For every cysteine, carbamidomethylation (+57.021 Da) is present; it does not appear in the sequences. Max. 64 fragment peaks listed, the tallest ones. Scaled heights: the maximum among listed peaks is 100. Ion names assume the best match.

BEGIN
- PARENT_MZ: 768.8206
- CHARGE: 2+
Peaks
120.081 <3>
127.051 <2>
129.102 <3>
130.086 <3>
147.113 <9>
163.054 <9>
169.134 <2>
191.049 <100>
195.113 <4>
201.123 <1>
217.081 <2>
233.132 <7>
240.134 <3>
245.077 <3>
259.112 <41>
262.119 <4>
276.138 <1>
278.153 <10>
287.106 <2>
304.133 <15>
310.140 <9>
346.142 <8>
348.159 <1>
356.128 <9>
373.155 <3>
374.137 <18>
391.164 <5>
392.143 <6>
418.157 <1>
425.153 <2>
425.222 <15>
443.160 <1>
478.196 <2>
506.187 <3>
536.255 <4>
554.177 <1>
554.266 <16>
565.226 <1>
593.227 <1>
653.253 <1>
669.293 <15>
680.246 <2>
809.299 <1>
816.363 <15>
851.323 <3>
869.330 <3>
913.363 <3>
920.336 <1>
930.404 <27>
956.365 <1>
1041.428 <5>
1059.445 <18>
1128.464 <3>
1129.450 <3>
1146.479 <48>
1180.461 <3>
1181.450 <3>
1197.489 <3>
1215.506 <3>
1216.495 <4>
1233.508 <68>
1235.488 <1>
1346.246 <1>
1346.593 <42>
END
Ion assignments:
147.113: y1 +K
278.153: y2 +M
425.222: y3 +F
554.266: y4 +E
669.293: y5 +D
816.363: y6 +F
930.404: y7 +N
1059.445: y8 +E
1146.479: y9 +S
1233.508: y10 +S
1346.593: y11 +I
191.049: b1 +[+43.0058]-M[+15.9949]
304.133: b2 +I
391.164: b3 +S
478.196: b4 +S
129.102: y1-H2O
130.086: y1-NH3
536.255: y4-H2O
1041.428: y8-H2O
1128.464: y9-H2O
1129.450: y9-NH3
565.226: y9-NH3²⁺
1215.506: y10-H2O
240.134: b2-CH4SO
373.155: b3-H2O
851.323: b7-NH3
163.054: a1
276.138: a2
201.123: internal IS
217.081: internal SE
245.077: internal DE
262.119: internal NF
374.137: internal FDE-H2O
392.143: internal FDE
418.157: internal SSEN
506.187: internal ENFD
120.081: Imm-F
Proposed peptide: [+43.0058]-M[+15.9949]ISSENFDEFMK (90%)
Modified residues: carbamylation on the N-terminus and oxidation on M1
Chemical formula: C65H97N15O24S2
Calculated monoisotopic mass: 1535.6272 Da
Error: -0.4 ppm
Matched intensity: 81%
Bond coverage: 11 of 11
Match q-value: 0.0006
Protein: Fatty acid-binding protein, muscle (LOC113493519, A0A7E5VGA5)
Observed mass: 1535.627 Da
Residues the ladder does not order: none

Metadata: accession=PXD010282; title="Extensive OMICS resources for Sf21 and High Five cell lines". The study covers Spodoptera frugiperda and Trichoplusia ni. The proteins underwent trypsin digestion. Processing: isotope clusters collapsed and converted to charge 1; other peaks left as measured.